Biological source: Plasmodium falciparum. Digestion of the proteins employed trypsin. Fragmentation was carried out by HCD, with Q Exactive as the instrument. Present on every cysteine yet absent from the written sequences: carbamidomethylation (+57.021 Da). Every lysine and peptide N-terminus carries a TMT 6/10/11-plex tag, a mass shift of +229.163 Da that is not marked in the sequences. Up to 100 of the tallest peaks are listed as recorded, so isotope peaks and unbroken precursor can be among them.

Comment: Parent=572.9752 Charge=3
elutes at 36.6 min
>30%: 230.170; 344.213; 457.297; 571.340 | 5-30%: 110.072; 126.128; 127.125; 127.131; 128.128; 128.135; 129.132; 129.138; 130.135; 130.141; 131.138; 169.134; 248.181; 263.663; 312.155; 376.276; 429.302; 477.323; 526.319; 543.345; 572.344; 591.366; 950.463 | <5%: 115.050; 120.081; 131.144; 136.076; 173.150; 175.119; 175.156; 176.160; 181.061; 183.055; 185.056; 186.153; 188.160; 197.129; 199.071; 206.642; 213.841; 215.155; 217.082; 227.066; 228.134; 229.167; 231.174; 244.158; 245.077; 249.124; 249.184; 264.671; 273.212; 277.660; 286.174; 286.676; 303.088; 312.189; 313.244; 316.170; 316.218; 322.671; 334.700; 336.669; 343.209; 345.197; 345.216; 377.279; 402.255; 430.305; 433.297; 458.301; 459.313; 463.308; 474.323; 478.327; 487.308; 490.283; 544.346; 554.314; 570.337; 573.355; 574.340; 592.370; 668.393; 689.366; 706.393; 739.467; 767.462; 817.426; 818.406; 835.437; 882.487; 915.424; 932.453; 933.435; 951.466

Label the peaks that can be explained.
376.276	y(1) +K
477.323	y(2) +T
591.366	y(3) +N
706.393	y(4) +D
835.437	y(5) +E
950.463	y(6) +D
344.213	b(1) +N
457.297	b(2) +L
571.340	b(3) +N
668.393	b(4) +P
767.462	b(5) +V
882.487	b(6) +D
459.313	y(2)-H2O
573.355	y(3)-H2O
689.366	y(4)-NH3
817.426	y(5)-H2O
818.406	y(5)-NH3
932.453	y(6)-H2O
933.435	y(6)-NH3
554.314	b(3)-NH3
316.218	a(1)
429.302	a(2)
543.345	a(3)
739.467	a(5)
169.134	int. PV-CO
197.129	int. PV
217.082	int. DE-CO
227.066	int. DE-H2O
228.134	int. LN
245.077	int. DE
312.155	int. PVD
230.170	whole tag
126.128	tag reporter
127.125	tag reporter
127.131	tag reporter
128.128	tag reporter
128.135	tag reporter
129.132	tag reporter
129.138	tag reporter
130.135	tag reporter
130.141	tag reporter
131.138	tag reporter
131.144	tag reporter
231.174	whole tag 13C
345.216	b(1) 13C
377.279	y(1) 13C
430.305	a(2) 13C
458.301	b(2) 13C
478.327	y(2) 13C
544.346	a(3) 13C
572.344	b(3) 13C
592.370	y(3) 13C
951.466	y(6) 13C

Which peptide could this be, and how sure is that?
1. NLNPVDEDNTK - 99%

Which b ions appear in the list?
b1, b2, b3, b4, b5 and b6.

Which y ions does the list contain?
y1, y2, y3, y4, y5 and y6.

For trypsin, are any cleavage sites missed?
No site was missed.